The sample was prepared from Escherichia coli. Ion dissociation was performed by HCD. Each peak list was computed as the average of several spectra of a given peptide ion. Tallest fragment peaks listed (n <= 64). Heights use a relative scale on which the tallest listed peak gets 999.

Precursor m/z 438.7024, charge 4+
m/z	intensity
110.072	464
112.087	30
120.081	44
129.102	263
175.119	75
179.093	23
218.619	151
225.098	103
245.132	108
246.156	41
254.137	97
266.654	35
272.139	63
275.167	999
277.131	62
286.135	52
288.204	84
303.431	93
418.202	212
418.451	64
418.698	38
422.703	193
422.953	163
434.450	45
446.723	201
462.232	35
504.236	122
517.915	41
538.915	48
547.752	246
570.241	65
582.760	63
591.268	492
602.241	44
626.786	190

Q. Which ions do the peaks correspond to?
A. y1 +R 175.119 | y2 +A 246.156 | y4++ +FR 275.167 | y7++ +NND 446.723 | y8++ +D 504.236 | y9++ +S 547.752 | y10++ +S 591.268 | y11++ +A 626.786 | y14+++ +SM[Oxidation]K 538.915 | b2 +HS 225.098 | b5++ +M[Oxidation]KA 286.135 | b11++ 602.241 | y4-NH3++ 266.654 | y10-NH3++ 582.760 | b5-H2O++ 277.131 | precursor-CH4SO++++ 422.703 | precursor-NH3++++ 434.450 | imm. H 110.072 | imm. R-NH3 112.087 | imm. F 120.081 | precursor-CH4SO++++ 13C 422.953

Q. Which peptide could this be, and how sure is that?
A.
1) HSM[Oxidation]KASSDNNDFRAR - very strong

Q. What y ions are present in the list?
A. y1, y2, y4, y7, y8, y9, y10, y11 and y14.

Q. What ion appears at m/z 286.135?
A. m/z 286.135 represents b5++, namely the first 5 residues (HSMKA), charge 2+.

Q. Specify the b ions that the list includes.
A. b2, b5 and b11.

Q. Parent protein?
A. Antigen 43 (flu, P39180), residues 849 to 863.